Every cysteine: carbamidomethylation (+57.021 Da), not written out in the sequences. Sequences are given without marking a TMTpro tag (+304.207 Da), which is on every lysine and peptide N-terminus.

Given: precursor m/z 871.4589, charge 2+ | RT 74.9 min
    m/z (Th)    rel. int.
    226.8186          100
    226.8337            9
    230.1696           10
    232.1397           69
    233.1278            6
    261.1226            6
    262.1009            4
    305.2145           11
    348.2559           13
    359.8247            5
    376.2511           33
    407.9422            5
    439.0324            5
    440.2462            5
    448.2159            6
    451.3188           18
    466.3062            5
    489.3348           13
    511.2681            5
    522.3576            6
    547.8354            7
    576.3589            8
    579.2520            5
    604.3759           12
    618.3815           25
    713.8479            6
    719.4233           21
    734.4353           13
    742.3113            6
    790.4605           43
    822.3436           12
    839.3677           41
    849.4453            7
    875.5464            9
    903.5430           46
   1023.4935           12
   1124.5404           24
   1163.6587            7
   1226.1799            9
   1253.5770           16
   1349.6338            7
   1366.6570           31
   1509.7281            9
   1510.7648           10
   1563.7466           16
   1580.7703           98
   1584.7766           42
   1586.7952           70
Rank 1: ALETALPYMTDGR - 99%
Mods: only the fixed ones | Chemical formula: C70[13C]7H125N17[15N]2O24S | Monoisotopic mass: 1740.9041 Da | Bonds covered: 10 of 12 | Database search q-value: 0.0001 | Precursor neutral mass: 1740.903 Da
Fragment annotation: y2 at 232.1397, int PY-CO at 233.1278, int PY at 261.1226, whole tag at 305.2145, a1 at 348.2559, b1 at 376.2511, y4 at 448.2159, b2 at 489.3348, y5 at 579.2520, b3 at 618.3815, b4 at 719.4233, y6 at 742.3113, b5 at 790.4605, y7-NH3 at 822.3436, y7 at 839.3677, a6 at 875.5464, b6 at 903.5430, y9 at 1023.4935, y10 at 1124.5404, b8 at 1163.6587, y11 at 1253.5770, y12-NH3 at 1349.6338, y12 at 1366.6570, b11 at 1510.7648

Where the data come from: Enzyme: trypsin. MS used: Orbitrap Fusion Lumos.